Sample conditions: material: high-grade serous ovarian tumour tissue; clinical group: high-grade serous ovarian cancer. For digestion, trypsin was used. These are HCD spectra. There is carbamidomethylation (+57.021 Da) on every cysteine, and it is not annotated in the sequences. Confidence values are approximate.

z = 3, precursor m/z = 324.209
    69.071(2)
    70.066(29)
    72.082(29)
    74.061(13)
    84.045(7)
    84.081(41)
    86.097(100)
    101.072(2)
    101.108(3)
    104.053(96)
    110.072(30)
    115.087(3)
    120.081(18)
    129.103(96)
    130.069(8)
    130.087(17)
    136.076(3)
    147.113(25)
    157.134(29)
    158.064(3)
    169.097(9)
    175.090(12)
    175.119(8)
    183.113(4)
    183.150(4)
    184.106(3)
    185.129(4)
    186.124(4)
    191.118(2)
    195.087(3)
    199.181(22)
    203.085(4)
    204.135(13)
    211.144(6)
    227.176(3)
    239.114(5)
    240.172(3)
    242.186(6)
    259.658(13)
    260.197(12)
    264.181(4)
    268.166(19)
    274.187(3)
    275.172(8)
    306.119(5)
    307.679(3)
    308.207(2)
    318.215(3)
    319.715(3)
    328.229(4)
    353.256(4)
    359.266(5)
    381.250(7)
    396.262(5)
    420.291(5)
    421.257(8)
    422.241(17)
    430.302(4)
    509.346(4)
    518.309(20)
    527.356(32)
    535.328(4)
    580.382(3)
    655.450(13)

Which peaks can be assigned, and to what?
70.066 is imm P | 72.082 is imm V | 74.061 is y1 2+ | 84.081 is imm K-NH3 | 86.097 is imm L/I | 101.108 is imm K | 104.053 is imm M | 129.103 is y1-H2O | 130.087 is y1-NH3 | 147.113 is y1 | 157.134 is int(AI-CO) | 169.097 is int(PA) | 175.090 is a2 | 185.129 is int(AI) | 203.085 is b2 | 242.186 is y2-H2O | 260.197 is y2 | 264.181 is y5 2+ | 268.166 is int(PAV) | 319.715 is y6-NH3 2+ | 328.229 is y6 2+ | 359.266 is y3 | 381.250 is int(PAVL) | 396.262 is int(KPAV) | 420.291 is y8 2+ | 430.302 is y4 | 527.356 is y5 | 655.450 is y6

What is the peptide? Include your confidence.
* MAIKPAVLK	99%

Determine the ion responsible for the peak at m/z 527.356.
The peak at m/z 527.356 is y5: the last 5 residues (PAVLK), charge 1+.

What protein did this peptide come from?
Cytochrome b5 reductase 4 (CYB5R4, Q7L1T6), residues 129 to 137.

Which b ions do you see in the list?
b2.